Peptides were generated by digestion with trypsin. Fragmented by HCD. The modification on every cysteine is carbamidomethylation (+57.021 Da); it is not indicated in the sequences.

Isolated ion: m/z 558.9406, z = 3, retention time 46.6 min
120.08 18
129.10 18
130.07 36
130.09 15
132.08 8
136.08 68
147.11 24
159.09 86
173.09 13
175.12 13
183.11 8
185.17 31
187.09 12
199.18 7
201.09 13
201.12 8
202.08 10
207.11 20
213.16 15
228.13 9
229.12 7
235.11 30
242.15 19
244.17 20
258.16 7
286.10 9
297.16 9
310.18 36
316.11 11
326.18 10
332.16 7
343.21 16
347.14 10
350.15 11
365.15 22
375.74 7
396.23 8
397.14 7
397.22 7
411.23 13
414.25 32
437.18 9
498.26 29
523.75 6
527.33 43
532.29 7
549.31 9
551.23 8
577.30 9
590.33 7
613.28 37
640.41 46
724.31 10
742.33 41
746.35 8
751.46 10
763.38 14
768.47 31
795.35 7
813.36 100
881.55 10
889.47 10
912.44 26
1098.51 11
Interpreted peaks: 129.10 y_1-H2O, 130.09 y_1-NH3, 136.08 Y immonium, 147.11 y_1, 159.09 W immonium, 173.09 AE-CO internal, 185.17 a_2, 201.09 AE internal, 202.08 NS internal, 213.16 b_2, 228.13 LN internal, 310.18 y_2, 316.11 AED internal, 347.14 NSY-H2O internal, 350.15 YW internal, 365.15 NSY internal, 396.23 b_4-H2O, 411.23 y_3, 437.18 SYW internal, 498.26 y_4, 549.31 a_5, 551.23 NSYW internal, 577.30 b_5, 613.28 y_5, 724.31 y_6-H2O, 742.33 y_6, 746.35 b_6-NH3, 763.38 b_6, 795.35 y_7-H2O, 813.36 y_7, 912.44 y_8, 1098.51 y_9
Possible peptides:
- VLNSYWVAEDSTYK (99%)
Mods: none
Chemical formula: C77H111N17O25
Monoisotopic mass: 1673.7937 Da
Matched intensity: 60%
Backbone bonds with an ion: 10 of 13
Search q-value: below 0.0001
Residues the ladder does not order: V1-L2, N3-Y5